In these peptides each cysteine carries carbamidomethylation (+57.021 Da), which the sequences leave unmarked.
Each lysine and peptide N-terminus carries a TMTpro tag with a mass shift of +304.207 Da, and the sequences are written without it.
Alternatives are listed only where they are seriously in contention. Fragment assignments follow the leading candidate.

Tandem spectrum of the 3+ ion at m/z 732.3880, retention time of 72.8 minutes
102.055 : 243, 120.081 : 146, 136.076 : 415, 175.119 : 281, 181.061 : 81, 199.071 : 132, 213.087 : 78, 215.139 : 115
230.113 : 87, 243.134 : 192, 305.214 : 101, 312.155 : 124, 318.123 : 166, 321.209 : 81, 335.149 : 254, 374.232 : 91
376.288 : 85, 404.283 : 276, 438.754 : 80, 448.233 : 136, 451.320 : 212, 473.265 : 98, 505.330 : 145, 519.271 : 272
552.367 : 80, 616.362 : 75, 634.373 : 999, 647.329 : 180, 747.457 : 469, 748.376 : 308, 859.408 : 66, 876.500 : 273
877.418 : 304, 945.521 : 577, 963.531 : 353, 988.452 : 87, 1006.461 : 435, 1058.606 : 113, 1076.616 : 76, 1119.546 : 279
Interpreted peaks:
- 175.119: y(1)
- 335.149: y(2)
- 448.233: y(3)
- 519.271: y(4)
- 647.329: y(5)
- 748.376: y(6)
- 877.418: y(7)
- 1006.461: y(8)
- 1119.546: y(9)
- 404.283: b(1)
- 505.330: b(2)
- 634.373: b(3)
- 747.457: b(4)
- 876.500: b(5)
- 963.531: b(6)
- 1076.616: b(7)
- 318.123: y(2)-NH3
- 859.408: y(7)-H2O
- 988.452: y(8)-H2O
- 616.362: b(3)-H2O
- 945.521: b(6)-H2O
- 1058.606: b(7)-H2O
- 376.288: a(1)
- 215.139: int. EL-CO
- 230.113: int. TQ
- 243.134: int. EL
- 102.055: immonium E
- 305.214: cleaved tag
Candidate: VTELESLLEETQAICR (prob. 99%)
PTMs: only the fixed ones
Theoretical neutral mass: 2194.1476 Da
Mass error: -2.5 ppm
Intensity explained: 81%
Cleavages seen: 15 of 15
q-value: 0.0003
Source protein: Centrosomal protein of 85 kDa (CEP85, Q6P2H3)
Protein positions: 513-528

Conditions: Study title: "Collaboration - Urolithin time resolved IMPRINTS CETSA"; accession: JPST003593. The sample analysed here came from Homo sapiens. Sample conditions: strain: HEK293; material: cells; fraction: 8. Proteins were digested with trypsin. The measurements used Q Exactive as the mass spectrometer and HCD for fragmentation.